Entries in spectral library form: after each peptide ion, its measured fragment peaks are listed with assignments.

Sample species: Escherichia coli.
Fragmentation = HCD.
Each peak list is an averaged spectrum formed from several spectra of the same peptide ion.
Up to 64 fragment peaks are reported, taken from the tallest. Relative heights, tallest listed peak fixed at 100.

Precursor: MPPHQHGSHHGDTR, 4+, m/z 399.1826
<peaks>
#1 (110.072, 100) [imm. H]
#2 (276.167, 92) [y(2)]
#3 (235.119, 25) [int(PH)]
#4 (197.129, 18)
#5 (448.215, 17) [y(4)]
#6 (173.128, 15)
#7 (154.086, 15)
#8 (293.141, 15) [y(5)^2]
#9 (585.275, 14) [y(5)]
#10 (199.073, 12)
#11 (166.061, 11)
#12 (175.119, 11) [y(1)]
#13 (129.102, 11)
#14 (310.115, 10) [int(HGD)]
#15 (130.086, 9)
#16 (389.797, 8)
#17 (249.098, 8)
#18 (866.388, 8) [y(8)]
#19 (557.745, 7) [y(10)-17^2]
#20 (147.113, 7)
#21 (195.088, 7) [int(HG)]
#22 (502.227, 7) [y(9)^2]
#23 (423.526, 6) [y(11)^3]
#24 (299.162, 5)
#25 (136.062, 5)
#26 (390.284, 5)
#27 (201.106, 5) [a(2)]
#28 (247.166, 5)
#29 (1003.443, 5) [y(9)]
#30 (207.124, 5) [int(PH-28)]
#31 (232.141, 4)
#32 (728.284, 4)
#33 (259.141, 4) [y(2)-17]
#34 (181.097, 4)
#35 (303.255, 4)
#36 (433.697, 4) [y(8)^2]
#37 (557.251, 4) [y(10)-18^2]
#38 (839.320, 4)
#39 (363.177, 4) [int(PHQ)]
#40 (545.732, 4)
#41 (113.108, 4)
#42 (158.093, 3) [y(1)-17]
#43 (155.092, 3)
#44 (129.055, 3)
#45 (781.349, 3)
#46 (248.114, 3)
#47 (126.055, 3)
#48 (634.785, 3) [y(11)^2]
#49 (162.102, 3)
#50 (591.228, 3)
#51 (221.103, 3)
#52 (456.211, 3) [y(12)^3 iso1]
#53 (112.087, 3) [imm. R-17]
#54 (497.206, 3)
#55 (174.077, 3)
#56 (167.093, 3) [int(HG-28)]
#57 (225.098, 3) [int(SH)]
#58 (385.173, 2)
#59 (112.051, 2)
#60 (455.877, 2) [y(12)^3]
#61 (195.113, 2) [int(PP)]
#62 (391.186, 2)
#63 (138.066, 2)
#64 (723.333, 2)
</peaks>
Posterior probability: 99%